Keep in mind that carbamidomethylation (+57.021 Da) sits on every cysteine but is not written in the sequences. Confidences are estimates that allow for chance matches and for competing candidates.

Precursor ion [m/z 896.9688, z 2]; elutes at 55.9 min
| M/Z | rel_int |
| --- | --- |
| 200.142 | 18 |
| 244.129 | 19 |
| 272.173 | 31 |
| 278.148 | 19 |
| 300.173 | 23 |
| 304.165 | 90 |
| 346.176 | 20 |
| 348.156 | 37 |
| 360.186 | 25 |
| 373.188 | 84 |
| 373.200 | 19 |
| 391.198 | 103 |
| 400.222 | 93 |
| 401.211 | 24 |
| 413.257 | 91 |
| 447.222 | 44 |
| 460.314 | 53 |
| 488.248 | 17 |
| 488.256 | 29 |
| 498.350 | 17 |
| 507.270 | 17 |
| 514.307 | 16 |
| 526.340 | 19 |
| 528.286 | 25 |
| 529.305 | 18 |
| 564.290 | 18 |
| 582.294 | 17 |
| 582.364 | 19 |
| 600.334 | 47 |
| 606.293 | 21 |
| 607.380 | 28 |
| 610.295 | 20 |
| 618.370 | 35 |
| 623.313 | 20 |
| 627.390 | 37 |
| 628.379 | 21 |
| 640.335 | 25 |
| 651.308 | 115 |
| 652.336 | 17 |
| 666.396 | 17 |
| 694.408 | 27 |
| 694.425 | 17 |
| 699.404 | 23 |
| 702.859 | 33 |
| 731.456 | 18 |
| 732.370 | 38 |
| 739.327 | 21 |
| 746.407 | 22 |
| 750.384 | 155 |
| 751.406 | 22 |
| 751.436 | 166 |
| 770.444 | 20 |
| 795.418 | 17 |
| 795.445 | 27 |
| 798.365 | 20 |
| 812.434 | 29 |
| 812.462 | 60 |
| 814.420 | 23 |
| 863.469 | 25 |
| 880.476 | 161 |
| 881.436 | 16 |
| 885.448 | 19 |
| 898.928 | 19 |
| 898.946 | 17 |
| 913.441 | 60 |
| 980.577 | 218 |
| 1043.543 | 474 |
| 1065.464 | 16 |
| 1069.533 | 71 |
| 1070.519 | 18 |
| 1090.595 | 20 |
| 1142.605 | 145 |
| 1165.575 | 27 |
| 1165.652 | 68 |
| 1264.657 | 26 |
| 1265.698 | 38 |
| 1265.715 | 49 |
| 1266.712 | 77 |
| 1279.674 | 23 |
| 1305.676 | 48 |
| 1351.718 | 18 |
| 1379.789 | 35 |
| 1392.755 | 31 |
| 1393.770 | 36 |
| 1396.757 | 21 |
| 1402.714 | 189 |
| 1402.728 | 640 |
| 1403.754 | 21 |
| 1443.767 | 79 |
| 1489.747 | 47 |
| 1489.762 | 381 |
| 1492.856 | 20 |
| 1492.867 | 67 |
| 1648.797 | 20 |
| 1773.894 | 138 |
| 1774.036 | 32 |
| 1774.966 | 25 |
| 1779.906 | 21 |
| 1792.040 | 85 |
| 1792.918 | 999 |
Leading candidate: FGVSPYVYEGSFSLLK [99%]
Chemical formula: C87H125N17O24
Monoisotopic mass: 1791.9083 Da
Error: +8.2 ppm
Share of listed intensity explained: 59%
Order not fixed by the main ion series: F1-V3, S13-K16
Fragment assignments: p 1792.918; y12 1402.728; y9 1043.543; y13 1489.762; y7 751.436; y8 880.476; b7 750.384; y10 1142.605; b6 651.308; b4 391.198; b3 304.165; b4-H2O 373.188; b8 913.441; y4 460.314; y11 1305.676; internal VSPY 447.222; b7-H2O 732.370; internal SPY 348.156; y5 607.380; y6 694.408; y15-H2O^2 814.420; a8 885.448; internal GVS 244.129; b5 488.248

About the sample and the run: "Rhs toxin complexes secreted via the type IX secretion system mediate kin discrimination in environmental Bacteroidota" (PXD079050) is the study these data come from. Source organism: Chryseobacterium nematophagum. The sample: material: culture supernatant (secreted proteins); time: overnight culture; extract: TCA precipitation. For digestion, trypsin was used. Mass spectrometer used: timsTOF HT.